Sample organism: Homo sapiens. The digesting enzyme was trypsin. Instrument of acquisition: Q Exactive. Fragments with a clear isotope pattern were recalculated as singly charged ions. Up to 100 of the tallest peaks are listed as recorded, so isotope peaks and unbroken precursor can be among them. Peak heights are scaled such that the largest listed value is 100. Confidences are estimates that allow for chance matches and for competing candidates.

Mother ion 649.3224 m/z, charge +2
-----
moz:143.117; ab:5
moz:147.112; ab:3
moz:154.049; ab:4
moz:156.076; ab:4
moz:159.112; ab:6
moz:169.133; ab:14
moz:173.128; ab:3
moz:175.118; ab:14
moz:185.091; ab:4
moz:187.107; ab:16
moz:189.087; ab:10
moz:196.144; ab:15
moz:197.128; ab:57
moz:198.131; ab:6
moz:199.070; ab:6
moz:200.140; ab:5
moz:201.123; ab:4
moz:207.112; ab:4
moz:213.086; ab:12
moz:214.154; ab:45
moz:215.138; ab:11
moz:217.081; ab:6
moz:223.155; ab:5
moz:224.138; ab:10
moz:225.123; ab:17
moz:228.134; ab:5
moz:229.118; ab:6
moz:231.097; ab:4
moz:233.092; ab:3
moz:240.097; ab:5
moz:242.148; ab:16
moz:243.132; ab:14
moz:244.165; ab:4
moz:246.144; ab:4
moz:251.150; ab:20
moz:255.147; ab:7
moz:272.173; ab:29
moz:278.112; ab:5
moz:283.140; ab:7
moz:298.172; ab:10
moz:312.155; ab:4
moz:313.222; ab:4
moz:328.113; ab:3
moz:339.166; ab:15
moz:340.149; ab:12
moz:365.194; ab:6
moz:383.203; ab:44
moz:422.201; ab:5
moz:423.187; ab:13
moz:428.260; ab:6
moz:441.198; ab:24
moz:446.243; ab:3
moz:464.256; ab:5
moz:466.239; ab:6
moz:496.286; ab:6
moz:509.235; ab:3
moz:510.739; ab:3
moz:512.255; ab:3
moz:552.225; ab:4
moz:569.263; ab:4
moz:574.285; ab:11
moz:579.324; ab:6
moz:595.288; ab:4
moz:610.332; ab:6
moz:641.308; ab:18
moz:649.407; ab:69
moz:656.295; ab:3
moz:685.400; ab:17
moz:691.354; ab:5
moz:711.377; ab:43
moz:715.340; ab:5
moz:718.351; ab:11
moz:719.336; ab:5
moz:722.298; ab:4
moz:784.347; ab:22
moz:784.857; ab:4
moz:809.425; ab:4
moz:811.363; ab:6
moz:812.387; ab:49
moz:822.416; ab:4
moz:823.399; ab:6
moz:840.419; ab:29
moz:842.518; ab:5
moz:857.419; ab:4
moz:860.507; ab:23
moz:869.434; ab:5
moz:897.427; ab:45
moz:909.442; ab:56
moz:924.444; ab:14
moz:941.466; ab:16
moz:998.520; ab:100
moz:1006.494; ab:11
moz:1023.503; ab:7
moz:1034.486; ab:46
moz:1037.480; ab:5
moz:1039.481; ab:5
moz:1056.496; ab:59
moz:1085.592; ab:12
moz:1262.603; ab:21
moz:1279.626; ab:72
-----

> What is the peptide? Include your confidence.
QLDTETNLHLN (99%)

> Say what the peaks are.
246.144  y2
383.203  y3
496.286  y4
610.332  y5
711.377  y6
840.419  y7
941.466  y8
1056.496  y9
242.148  b2
228.134  y2-18
229.118  y2-17
365.194  y3-18
823.399  y7-17
924.444  y8-17
224.138  b2-18
225.123  b2-17
339.166  b3-18
340.149  b3-17
441.198  b4-17
784.347  b7-18
897.427  b8-18
1034.486  b9-18
574.285  b10-18^2+
214.154  a2
466.239  int TNLH

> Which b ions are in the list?
b2.